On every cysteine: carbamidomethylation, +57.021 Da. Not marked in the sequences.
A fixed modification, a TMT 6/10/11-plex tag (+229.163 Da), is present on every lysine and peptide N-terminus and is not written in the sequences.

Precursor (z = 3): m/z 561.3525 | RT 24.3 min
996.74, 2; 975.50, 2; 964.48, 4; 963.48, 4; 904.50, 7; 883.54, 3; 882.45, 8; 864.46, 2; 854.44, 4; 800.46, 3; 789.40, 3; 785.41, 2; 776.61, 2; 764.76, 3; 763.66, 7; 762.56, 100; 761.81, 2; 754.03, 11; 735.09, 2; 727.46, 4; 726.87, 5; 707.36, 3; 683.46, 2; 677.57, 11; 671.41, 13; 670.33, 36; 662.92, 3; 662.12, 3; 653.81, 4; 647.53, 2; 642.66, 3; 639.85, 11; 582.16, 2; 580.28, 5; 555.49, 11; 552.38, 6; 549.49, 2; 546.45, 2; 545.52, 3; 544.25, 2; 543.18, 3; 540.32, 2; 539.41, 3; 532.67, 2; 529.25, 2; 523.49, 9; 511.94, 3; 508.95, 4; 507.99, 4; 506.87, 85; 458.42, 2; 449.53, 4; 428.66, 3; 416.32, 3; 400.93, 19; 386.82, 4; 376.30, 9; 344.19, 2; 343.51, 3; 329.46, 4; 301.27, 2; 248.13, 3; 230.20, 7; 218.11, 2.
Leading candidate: VKNPDFFK, probability 0.99
Formula: C72[13C]12H131N14[15N]3O18
Precursor error: +11.0 ppm
Cleavages seen: 6 of 7
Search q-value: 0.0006
Protein: Cyclopropane-fatty-acyl-phospholipid synthase (cfa, P0A9H7)
Species: Escherichia coli
Observed mass: 1681.036 Da
Residues the ladder does not order: K2-N3
Peak annotations:
996.74, 2 <?>; 975.50, 2 <?>; 964.48, 4 <?>; 963.48, 4 <?>; 904.50, 7 <?>; 883.54, 3 <y5+i>; 882.45, 8 <y5>; 864.46, 2 <?>; 854.44, 4 <?>; 800.46, 3 <b3>; 789.40, 3 <?>; 785.41, 2 <y4>; 776.61, 2 <?>; 764.76, 3 <?>; 763.66, 7 <?>; 762.56, 100 <?>; 761.81, 2 <?>; 754.03, 11 <?>; 735.09, 2 <?>; 727.46, 4 <?>; 726.87, 5 <?>; 707.36, 3 <?>; 683.46, 2 <?>; 677.57, 11 <y7(2+)>; 671.41, 13 <y3+i>; 670.33, 36 <y3>; 662.92, 3 <?>; 662.12, 3 <?>; 653.81, 4 <?>; 647.53, 2 <?>; 642.66, 3 <?>; 639.85, 11 <?>; 582.16, 2 <?>; 580.28, 5 <?>; 555.49, 11 <precursor-18(3+)>; 552.38, 6 <?>; 549.49, 2 <?>; 546.45, 2 <?>; 545.52, 3 <?>; 544.25, 2 <?>; 543.18, 3 <?>; 540.32, 2 <?>; 539.41, 3 <?>; 532.67, 2 <?>; 529.25, 2 <?>; 523.49, 9 <y2>; 511.94, 3 <?>; 508.95, 4 <?>; 507.99, 4 <?>; 506.87, 85 <b5(2+)>; 458.42, 2 <?>; 449.53, 4 <b4(2+)>; 428.66, 3 <?>; 416.32, 3 <?>; 400.93, 19 <b3(2+)>; 386.82, 4 <?>; 376.30, 9 <y1>; 344.19, 2 <?>; 343.51, 3 <?>; 329.46, 4 <b1>; 301.27, 2 <a1>; 248.13, 3 <?>; 230.20, 7 <?>; 218.11, 2 <?>.

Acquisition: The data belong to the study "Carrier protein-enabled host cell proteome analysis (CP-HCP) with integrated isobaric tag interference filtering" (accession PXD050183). Sample source (organism): Escherichia coli. The study tests how a high-abundance recombinant protein (BSA) interferes with quantification of E. coli host cell proteins in TMT-multiplexed carrier-proteome experiments. It compares MS2 and MS3 (SPS with real-time search) acquisition methods and introduces an interference detection channel to flag co-isolation and co-fragmentation. The proteins underwent trypsin digestion. Mass spectrometer: Orbitrap Fusion. Fragmentation method: CID. MS2 resolution: low (0.5 m/z tolerance).